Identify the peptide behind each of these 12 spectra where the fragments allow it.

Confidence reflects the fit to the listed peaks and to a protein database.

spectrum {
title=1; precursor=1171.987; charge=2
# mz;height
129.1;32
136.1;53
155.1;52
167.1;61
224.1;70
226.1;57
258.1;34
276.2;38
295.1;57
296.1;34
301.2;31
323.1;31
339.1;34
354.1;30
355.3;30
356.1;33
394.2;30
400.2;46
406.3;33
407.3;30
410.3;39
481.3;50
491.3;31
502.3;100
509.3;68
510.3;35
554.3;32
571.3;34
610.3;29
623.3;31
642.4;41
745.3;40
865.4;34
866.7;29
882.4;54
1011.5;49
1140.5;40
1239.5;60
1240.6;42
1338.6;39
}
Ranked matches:
* SVS[Phospho]PGVTQAVVEEHCAS[Phospho]PEEK, probability 0.60
* S[Phospho]VSPGVTQAVVEEHCAS[Phospho]PEEK, probability 0.20
* SVSPGVT[Phospho]QAVVEEHCAS[Phospho]PEEK, probability 0.15
Marked peaks (best match): y1-H2O = 129.1; y2 = 276.2; b3 = 354.1; b5-H3PO4 = 410.3; y4 = 502.3; b6-H3PO4 = 509.3; y5-H3PO4 = 571.3; b7-H3PO4 = 610.3; y6-H3PO4 = 642.4; y7-H3PO4 = 745.3; y8-H3PO4 = 882.4; y9-H3PO4 = 1011.5; y10-H3PO4 = 1140.5; y11-H3PO4 = 1239.5; y11-H3PO4 isotope = 1240.6; y12-H3PO4 = 1338.6

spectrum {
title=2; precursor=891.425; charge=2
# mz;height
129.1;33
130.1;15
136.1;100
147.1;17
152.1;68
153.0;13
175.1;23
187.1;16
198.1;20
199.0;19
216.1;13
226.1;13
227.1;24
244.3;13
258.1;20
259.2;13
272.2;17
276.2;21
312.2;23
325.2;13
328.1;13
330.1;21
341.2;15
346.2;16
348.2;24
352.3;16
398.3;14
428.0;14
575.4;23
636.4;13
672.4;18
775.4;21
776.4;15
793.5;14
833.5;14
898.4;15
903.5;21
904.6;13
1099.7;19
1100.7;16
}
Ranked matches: not identified

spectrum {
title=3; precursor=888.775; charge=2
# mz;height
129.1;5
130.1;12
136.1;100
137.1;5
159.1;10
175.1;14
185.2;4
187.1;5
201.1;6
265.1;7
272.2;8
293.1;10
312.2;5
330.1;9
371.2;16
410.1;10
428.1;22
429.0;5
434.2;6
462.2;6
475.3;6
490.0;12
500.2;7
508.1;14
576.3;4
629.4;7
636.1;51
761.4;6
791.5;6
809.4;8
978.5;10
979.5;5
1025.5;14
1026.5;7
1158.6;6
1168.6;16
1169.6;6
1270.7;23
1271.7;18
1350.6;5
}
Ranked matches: unidentified

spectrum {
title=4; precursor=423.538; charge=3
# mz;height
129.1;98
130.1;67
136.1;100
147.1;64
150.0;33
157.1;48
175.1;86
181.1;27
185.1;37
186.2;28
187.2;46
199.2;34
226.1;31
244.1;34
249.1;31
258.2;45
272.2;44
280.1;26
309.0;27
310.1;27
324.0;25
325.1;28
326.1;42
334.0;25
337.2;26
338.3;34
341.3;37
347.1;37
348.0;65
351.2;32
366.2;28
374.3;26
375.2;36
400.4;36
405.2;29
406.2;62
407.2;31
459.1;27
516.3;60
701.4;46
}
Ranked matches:
* LAADVGKGS[Phospho]SQR, probability 0.70
* LAADVGKGSS[Phospho]QR, probability 0.20
Marked peaks (best match): a2 or y1-H2O = 157.1; y1 = 175.1; b2 = 185.1; y7++ = 400.4; y4-H3PO4 = 459.1; y5-H3PO4 = 516.3

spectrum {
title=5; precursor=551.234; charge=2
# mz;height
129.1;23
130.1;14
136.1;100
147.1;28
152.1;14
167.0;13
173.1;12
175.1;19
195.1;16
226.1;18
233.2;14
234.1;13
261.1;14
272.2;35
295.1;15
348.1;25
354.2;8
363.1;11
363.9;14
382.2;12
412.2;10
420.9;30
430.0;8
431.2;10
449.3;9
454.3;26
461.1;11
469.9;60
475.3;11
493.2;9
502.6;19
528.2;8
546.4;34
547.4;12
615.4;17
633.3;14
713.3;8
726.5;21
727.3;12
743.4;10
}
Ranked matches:
* YPQS[Phospho]PTNSK, probability 0.99
Marked peaks: y1-H2O = 129.1; y1 = 147.1; y2 = 234.1; b2 = 261.1; y3 = 348.1; y4-H2O = 431.2; y4 = 449.3; y8++ = 469.9; y5 = 546.4; y5 isotope = 547.4; y6-H3PO4 = 615.4; y6 = 713.3; y7-H3PO4 = 743.4

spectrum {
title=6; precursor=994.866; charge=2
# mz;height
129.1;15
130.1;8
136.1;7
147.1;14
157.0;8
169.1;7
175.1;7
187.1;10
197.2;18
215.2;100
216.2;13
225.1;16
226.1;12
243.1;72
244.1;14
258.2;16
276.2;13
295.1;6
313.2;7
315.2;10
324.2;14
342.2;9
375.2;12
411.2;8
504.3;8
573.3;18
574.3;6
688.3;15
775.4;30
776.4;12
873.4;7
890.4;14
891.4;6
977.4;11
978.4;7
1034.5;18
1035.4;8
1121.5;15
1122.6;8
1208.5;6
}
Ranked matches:
* ELVSS[Phospho]SSSGSDSDS[Phospho]EVEK, probability 0.35
* ELVS[Phospho]SSSSGSDSDS[Phospho]EVEK, probability 0.25
* ELVSS[Phospho]SSSGSDS[Phospho]DSEVEK, probability 0.15
* ELVS[Phospho]SSSSGSDS[Phospho]DSEVEK, probability 0.10
Marked peaks (best match): y1-H2O = 129.1; y1 = 147.1; a2 = 215.2; b2-H2O = 225.1; b2 = 243.1; y2-H2O = 258.2; y2 = 276.2; b3-H2O = 324.2; b3 = 342.2; y3 = 375.2; b4-H2O = 411.2; y4 = 504.3; y5-H3PO4 = 573.3; y5-H3PO4 isotope = 574.3; y6-H3PO4 = 688.3; y7-H3PO4 = 775.4; y7-H3PO4 isotope = 776.4; y7 = 873.4; y8-H3PO4 = 890.4; y8-H3PO4 isotope = 891.4; y9-H3PO4 = 977.4; y9-H3PO4 isotope = 978.4; y10-H3PO4 = 1034.5; y10-H3PO4 isotope = 1035.4; y11-H3PO4 = 1121.5; y11-H3PO4 isotope = 1122.6; y12-H3PO4 = 1208.5

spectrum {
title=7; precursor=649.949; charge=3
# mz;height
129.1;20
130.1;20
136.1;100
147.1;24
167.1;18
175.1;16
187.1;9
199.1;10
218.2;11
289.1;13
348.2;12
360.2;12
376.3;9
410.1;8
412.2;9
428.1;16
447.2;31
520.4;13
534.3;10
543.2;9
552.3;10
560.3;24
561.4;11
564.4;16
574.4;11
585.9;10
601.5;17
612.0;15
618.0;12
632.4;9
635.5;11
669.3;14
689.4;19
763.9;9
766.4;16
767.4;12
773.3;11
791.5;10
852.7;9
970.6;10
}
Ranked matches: unassigned

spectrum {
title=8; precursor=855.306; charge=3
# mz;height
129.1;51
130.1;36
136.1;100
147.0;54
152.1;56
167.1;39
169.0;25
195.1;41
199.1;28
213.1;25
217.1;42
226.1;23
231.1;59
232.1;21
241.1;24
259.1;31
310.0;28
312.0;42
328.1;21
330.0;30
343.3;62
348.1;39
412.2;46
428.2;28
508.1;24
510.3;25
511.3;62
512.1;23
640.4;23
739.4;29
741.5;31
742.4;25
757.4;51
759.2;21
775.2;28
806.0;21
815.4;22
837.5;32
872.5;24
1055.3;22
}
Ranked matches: not identified

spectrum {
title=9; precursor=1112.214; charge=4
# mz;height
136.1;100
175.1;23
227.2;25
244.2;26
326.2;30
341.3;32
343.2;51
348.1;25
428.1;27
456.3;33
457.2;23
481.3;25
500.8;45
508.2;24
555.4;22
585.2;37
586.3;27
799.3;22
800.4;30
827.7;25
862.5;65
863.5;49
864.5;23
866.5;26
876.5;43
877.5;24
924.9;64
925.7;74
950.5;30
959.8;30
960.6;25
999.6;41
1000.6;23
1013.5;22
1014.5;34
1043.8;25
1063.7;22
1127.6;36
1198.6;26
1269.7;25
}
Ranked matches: unidentified

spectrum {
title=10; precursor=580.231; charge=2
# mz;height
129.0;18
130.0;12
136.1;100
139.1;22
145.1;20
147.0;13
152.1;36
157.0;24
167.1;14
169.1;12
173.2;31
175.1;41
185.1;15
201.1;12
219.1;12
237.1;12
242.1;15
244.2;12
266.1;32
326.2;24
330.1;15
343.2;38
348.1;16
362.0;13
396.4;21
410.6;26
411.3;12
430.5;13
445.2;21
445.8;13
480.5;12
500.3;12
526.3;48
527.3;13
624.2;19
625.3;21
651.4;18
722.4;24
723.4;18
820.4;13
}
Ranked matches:
* TAS[Phospho]PVNS[Phospho]PAR, probability 0.98
Marked peaks: a2 = 145.1; b2 = 173.2; y1 = 175.1; b3-H3PO4 = 242.1; y3-NH3 = 326.2; y3 = 343.2; y5-H3PO4 = 526.3; y5-H3PO4 isotope = 527.3; y5 = 624.2; y6-H3PO4 = 625.3; y7-H3PO4 = 722.4; y7 = 820.4

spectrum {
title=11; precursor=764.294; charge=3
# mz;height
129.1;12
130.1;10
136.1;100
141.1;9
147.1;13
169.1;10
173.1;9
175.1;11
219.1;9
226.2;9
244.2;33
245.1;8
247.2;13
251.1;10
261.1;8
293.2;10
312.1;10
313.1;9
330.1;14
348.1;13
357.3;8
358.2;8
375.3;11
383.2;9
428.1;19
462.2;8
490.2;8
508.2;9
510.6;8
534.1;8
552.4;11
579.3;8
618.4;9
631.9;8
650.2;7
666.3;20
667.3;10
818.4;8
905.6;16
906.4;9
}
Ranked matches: no peptide assigned

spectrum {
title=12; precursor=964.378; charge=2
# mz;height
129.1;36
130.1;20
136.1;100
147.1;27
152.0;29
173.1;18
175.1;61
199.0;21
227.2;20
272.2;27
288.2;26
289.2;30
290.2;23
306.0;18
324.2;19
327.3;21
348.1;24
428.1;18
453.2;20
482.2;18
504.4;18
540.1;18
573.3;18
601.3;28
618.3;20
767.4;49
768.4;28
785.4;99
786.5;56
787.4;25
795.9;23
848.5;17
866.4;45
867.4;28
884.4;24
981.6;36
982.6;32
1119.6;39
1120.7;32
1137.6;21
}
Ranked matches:
* T[Phospho]SS[Phospho]KESS[Phospho]PVPSPTLDR, probability 0.30
* T[Phospho]S[Phospho]SKESS[Phospho]PVPSPTLDR, probability 0.25
* TS[Phospho]S[Phospho]KESS[Phospho]PVPSPTLDR, probability 0.25
Marked peaks (best match): y1 = 175.1; y2-H2O = 272.2; y2 = 290.2; y9-H2O++ = 482.2; y4 = 504.4; y5 = 601.3; y11++ = 618.3; y7-H2O = 767.4; y7 = 785.4; y7 isotope = 786.5; y8 = 884.4; y9 = 981.6; y11-H3PO4 = 1137.6

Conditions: The sample was obtained from Mus musculus. Data were collected on Orbitrap Fusion Lumos. Fragments were measured at unit resolution, so match them within 0.5 m/z.